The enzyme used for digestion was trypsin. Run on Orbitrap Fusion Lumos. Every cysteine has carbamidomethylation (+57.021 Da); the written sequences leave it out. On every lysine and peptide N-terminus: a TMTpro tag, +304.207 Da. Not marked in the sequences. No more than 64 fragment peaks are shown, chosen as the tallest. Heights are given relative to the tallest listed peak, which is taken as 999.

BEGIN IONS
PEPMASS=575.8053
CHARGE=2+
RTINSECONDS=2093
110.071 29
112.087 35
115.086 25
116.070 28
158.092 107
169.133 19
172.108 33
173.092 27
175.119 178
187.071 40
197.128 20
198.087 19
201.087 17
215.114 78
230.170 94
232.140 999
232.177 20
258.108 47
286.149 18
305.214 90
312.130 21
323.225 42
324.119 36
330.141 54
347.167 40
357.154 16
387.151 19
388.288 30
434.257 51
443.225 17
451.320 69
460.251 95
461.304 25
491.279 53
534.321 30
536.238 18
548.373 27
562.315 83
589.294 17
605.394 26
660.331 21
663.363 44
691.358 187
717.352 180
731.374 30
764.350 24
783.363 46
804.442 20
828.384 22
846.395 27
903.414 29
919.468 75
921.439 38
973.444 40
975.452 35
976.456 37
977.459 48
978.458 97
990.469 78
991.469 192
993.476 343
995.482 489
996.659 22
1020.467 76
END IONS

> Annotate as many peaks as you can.
112.087 is imm(R-NH3), 158.092 is y_1-NH3, 173.092 is int(AE-CO), 175.119 is y_1, 201.087 is int(AE), 215.114 is y_2-NH3, 232.140 is y_2, 258.108 is int(GAE), 305.214 is cleaved tag, 330.141 is y_3-NH3, 347.167 is y_3, 434.257 is b_1, 443.225 is y_4-NH3, 460.251 is y_4, 491.279 is b_2, 534.321 is a_3, 562.315 is b_3, 589.294 is y_5, 660.331 is y_6, 663.363 is a_4, 691.358 is b_4, 717.352 is y_7, 804.442 is b_5, 919.468 is b_6

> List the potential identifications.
{"Q(+0.98)GAEIDGR": "99%"}

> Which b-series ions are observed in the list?
b1, b2, b3, b4, b5 and b6.

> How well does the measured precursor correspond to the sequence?
The calculated m/z is 575.8048, so the error is +0.9 ppm.

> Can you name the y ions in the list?
y1, y2, y3, y4, y5, y6 and y7.